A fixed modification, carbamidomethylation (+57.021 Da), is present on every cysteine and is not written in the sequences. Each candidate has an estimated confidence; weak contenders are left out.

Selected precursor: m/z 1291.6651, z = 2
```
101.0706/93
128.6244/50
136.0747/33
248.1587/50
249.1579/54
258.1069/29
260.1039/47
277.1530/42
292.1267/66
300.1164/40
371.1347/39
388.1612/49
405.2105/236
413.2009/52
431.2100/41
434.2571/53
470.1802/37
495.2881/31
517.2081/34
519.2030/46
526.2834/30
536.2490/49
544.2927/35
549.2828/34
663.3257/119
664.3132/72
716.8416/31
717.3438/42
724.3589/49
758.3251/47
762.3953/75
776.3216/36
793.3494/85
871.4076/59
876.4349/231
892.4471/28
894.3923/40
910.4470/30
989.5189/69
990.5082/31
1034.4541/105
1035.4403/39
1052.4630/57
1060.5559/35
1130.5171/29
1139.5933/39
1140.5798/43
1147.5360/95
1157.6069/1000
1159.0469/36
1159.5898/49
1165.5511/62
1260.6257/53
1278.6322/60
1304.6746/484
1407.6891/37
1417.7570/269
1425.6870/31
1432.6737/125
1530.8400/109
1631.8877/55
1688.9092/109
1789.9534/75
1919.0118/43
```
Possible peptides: {"LYQMQETGTLLFPAINVNDSVTK": "99%"}
Mods: none
Formula: C115H184N28O37S
Calculated mass: 2581.3098 Da
Cleavages seen: 19 of 22
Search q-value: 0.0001
Protein: Adenosylhomocysteinase (AXG93_4360s1170, A0A176W2L4)
Protein positions: 328-350
Neutral mass: 2581.316 Da
Peak annotations:
1157.6069  y_11
1304.6746  y_12
1417.7570  y_13
405.2105  b_3
876.4349  y_8
663.3257  y_6
1530.8400  y_14
1688.9092  y_16
1034.4541  b_9-H2O
1147.5360  b_10-H2O
101.0706  imm. Q
793.3494  b_6
762.3953  y_7
1789.9534  y_17
664.3132  b_5
989.5189  y_9
292.1267  int. YQ
1165.5511  b_10
1278.6322  b_11
1052.4630  b_9
1631.8877  y_15
249.1579  a_2
434.2571  y_4
1260.6257  b_11-H2O
248.1587  y_2
388.1612  int. QMQ
536.2490  b_4
260.1039  int. QM
1140.5798  y_11-NH3
1919.0118  y_18
277.1530  b_2
894.3923  b_7
1139.5933  y_11-H2O
1035.4403  b_9-NH3
1407.6891  b_12-H2O
776.3216  b_6-NH3
1060.5559  y_10
549.2828  y_5
136.0747  imm. Y
1425.6870  b_12
495.2881  int. PAINV
258.1069  int. QE

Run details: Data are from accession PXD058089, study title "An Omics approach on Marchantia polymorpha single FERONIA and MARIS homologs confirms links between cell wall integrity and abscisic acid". The origin of the sample is Marchantia polymorpha. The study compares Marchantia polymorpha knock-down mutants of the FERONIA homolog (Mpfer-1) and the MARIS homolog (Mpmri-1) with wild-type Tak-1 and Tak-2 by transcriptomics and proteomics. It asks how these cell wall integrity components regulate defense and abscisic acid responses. The sample: run type: fraction series; material: thallus with rhizoids; pooled conditions: Tak-1, Tak-2, Mpfer-1, Mpmri-1; extract: strong cation exchange fractionation; fraction: SCX fraction 5. Digested with trypsin. Instrument and fragmentation method: Q Exactive Plus, HCD.